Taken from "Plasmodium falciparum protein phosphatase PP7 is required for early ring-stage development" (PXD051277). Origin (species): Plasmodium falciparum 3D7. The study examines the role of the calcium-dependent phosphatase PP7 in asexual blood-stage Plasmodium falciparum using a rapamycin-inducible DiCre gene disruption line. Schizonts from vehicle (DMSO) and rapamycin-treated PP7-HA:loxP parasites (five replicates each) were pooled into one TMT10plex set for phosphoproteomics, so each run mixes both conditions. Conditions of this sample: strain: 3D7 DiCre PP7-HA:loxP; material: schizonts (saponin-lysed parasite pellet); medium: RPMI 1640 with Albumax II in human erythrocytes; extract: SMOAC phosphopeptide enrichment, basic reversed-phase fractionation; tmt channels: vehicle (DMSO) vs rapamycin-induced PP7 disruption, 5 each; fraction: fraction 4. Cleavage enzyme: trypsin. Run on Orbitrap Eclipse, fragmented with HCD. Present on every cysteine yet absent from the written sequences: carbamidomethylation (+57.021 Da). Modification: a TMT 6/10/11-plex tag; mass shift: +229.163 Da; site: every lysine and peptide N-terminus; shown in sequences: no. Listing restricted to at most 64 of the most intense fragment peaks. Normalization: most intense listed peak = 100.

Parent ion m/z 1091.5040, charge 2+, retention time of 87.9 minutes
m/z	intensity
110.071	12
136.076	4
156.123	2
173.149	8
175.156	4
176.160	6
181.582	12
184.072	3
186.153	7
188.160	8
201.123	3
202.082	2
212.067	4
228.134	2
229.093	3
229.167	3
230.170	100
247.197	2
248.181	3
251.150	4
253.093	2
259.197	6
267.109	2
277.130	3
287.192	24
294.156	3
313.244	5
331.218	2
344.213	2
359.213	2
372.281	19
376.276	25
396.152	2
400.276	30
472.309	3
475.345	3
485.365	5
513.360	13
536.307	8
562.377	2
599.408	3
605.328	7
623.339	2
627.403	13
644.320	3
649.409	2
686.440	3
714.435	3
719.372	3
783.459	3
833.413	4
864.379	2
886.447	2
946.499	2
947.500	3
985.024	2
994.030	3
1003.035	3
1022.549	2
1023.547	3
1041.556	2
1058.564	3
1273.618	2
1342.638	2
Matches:
- GLINSS(ph)QEINNS(ph)CK 0.95
Formula: C78[13C]8H148N22[15N]2O35P2S
Error: -0.4 ppm
From protein: non-specific serine/threonine protein kinase (PF3D7_0317200, O77385)
Taxon: Plasmodium falciparum
Fragment annotation:
  376.276 y1
  536.307 y2
  287.192 b1
  400.276 b2
  513.360 b3
  627.403 b4
  714.435 b5
  605.328 y3-H3PO4
  719.372 y4-H3PO4
  833.413 y5-H3PO4
  946.499 y6-H3PO4
  783.459 b6-H3PO4
  259.197 a1
  372.281 a2
  485.365 a3
  599.408 a4
  686.440 a5
  230.170 cleaved tag